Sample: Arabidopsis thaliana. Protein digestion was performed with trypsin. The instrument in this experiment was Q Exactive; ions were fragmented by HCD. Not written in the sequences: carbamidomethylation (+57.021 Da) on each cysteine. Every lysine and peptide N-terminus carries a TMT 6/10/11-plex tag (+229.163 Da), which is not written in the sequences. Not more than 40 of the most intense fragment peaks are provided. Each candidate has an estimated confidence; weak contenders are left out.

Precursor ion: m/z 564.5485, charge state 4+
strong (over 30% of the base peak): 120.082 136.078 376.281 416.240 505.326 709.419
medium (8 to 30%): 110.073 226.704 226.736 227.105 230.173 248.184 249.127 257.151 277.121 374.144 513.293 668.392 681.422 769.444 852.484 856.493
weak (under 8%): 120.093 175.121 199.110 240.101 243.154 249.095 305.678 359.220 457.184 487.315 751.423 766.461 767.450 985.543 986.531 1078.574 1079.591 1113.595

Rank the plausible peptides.
EGPPVFEQPEM(+15.99)TYEK
Certainty: high

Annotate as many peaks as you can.
  376.281 y1+ +K
  505.326 y2+ +E
  668.392 y3+ +Y
  769.444 y4+ +T
  359.220 b1+ +E
  416.240 b2+ +G
  513.293 b3+ +P
  709.419 b5+ +PV
  856.493 b6+ +F
  985.543 b7+ +E
  1113.595 b8+ +Q
  487.315 y2-H2O+
  751.423 y4-H2O+
  852.484 y5-CH4SO+
  1078.574 y7-CH4SO+
  681.422 a5+
  199.110 int. PE-CO
  227.105 int. PE
  249.095 int. M(+15.99)T
  249.127 int. FE-CO
  277.121 int. FE
  374.144 int. PEM(+15.99)
  120.082 immonium F
  136.078 immonium Y
  230.173 tag ion
  986.531 b7+ isotope
  1079.591 y7-CH4SO+ isotope